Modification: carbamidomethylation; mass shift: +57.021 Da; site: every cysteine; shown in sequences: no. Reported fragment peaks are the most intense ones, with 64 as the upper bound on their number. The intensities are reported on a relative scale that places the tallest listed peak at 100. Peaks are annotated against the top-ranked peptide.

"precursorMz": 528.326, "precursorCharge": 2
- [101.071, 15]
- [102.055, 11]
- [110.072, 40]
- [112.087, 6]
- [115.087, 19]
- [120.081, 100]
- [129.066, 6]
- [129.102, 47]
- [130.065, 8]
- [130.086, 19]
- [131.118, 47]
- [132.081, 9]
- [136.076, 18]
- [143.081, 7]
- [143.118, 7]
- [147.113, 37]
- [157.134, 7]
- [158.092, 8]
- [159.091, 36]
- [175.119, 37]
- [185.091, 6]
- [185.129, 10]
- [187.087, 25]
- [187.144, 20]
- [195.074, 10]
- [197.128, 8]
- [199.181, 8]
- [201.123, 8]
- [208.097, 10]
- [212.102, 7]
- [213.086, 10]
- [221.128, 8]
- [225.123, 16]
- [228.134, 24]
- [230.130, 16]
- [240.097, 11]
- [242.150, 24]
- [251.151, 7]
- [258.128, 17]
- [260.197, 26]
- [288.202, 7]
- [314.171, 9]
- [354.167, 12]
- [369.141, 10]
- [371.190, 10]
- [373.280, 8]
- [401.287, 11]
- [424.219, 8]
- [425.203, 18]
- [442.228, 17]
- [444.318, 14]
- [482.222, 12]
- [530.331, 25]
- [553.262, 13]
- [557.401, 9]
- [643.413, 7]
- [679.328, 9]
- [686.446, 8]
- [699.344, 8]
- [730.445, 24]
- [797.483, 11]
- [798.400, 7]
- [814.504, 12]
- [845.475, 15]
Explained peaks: [(147.113, "y(1)"), (260.197, "y(2)"), (373.280, "y(3)"), (444.318, "y(4)"), (557.401, "y(5)"), (686.446, "y(6)"), (814.504, "y(7)"), (242.150, "b(2)"), (129.102, "y(1)-18"), (130.086, "y(1)-17"), (797.483, "y(7)-17"), (225.123, "b(2)-17"), (482.222, "b(4)-17"), (101.071, "Q immonium"), (102.055, "E immonium")]
Peptide candidates:
  LQQELAILK (0.99)
Modified residues: none
Formula: C48H86N12O14
Theoretical neutral mass: 1054.6386 Da
Cleavages seen: 7 of 8
Protein's organism: Neurospora crassa
Neutral mass: 1054.637 Da
Order not fixed by the main ion series: L1-Q2

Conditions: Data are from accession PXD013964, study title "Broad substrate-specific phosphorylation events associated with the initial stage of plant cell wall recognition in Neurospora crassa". The biological material was derived from Neurospora crassa. Recorded for this sample: strain: FGSC 2489; genotype: wild type; medium: Vogel's salts, pre-grown on 2% sucrose; treatment: glucomannodextrins; dose: 2 mM; time: 2 minute. Cleavage enzyme: trypsin. Note that the instrument was Q Exactive.